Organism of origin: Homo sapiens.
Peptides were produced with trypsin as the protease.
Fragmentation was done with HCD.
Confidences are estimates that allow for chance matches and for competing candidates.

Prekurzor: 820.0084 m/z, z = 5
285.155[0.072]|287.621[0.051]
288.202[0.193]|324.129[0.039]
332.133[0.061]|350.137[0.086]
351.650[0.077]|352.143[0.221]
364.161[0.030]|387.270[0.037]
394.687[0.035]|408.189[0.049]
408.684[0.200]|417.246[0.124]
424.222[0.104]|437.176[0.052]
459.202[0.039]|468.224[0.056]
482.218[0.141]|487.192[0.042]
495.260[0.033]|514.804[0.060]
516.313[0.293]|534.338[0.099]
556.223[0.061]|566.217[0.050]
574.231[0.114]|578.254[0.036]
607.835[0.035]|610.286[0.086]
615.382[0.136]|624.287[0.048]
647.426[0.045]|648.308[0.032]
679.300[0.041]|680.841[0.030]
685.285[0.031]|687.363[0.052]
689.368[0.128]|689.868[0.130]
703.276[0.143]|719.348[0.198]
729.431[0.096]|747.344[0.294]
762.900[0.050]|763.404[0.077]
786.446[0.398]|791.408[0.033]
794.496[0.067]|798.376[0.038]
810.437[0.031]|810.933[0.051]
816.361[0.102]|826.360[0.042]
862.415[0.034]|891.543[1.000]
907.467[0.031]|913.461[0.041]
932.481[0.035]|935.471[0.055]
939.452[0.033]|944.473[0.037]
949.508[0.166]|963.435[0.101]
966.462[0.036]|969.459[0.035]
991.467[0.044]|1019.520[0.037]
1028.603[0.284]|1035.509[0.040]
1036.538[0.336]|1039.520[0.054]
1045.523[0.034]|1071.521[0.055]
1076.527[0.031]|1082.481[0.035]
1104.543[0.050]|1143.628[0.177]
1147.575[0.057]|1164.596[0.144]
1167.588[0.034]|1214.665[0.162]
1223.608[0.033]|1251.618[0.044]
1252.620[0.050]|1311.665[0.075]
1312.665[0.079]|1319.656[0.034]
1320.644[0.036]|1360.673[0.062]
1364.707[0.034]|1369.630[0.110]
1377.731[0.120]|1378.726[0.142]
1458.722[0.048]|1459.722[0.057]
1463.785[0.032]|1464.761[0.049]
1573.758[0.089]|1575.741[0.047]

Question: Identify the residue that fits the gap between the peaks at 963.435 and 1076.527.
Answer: The gap is 113.092, which matches leucine or isoleucine (L/I), residue mass 113.084.

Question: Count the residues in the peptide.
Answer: Number of residues: 35.

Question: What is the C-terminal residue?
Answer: Arginine (R).

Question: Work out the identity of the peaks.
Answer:
internal IGN: 285.155
b5(2+): 287.621
y2: 288.202
b3-H2O: 332.133
b6(2+): 352.143
internal PHE: 364.161
b7(2+): 408.684
y3: 417.246
b4: 437.176
b8(2+): 482.218
y4: 516.313
b5-H2O: 556.223
internal PDSHQ[+0.9840]: 566.217
b5: 574.231
internal PHEVD: 578.254
y5: 615.382
b11(2+): 624.287
internal PDSHQ[+0.9840]L: 679.300
b12(2+): 680.841
b6: 703.276
y6: 729.431
y7: 786.446
b7: 816.361
b15(2+): 862.415
y8-NH3: 932.481
y8: 949.508
b8: 963.435
b17(2+): 969.459
y9-NH3: 1019.520
y9: 1036.538
b9: 1076.527
y10-NH3: 1147.575
y10: 1164.596
y21(2+): 1251.618
y11: 1311.665
y11+i: 1312.665
b23(2+): 1319.656
b12: 1360.673
y12: 1458.722
y12+i: 1459.722
y13: 1573.758

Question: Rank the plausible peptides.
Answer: HPDSHQ[+0.9840]LFIGNLPHEVDKSELKDFFQSYGNVVELR [confident, 99%]

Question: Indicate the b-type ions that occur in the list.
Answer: b4, b5, b6, b7, b8, b9, b11, b12, b15, b17 and b23.

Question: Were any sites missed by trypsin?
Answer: missed=2; after K18 and K22.

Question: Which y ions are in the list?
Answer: y2, y3, y4, y5, y6, y7, y8, y9, y10, y11, y12, y13 and y21.

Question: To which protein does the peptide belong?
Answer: Ras GTPase-activating protein-binding protein 1 (G3BP1, Q13283), residues 336 to 370.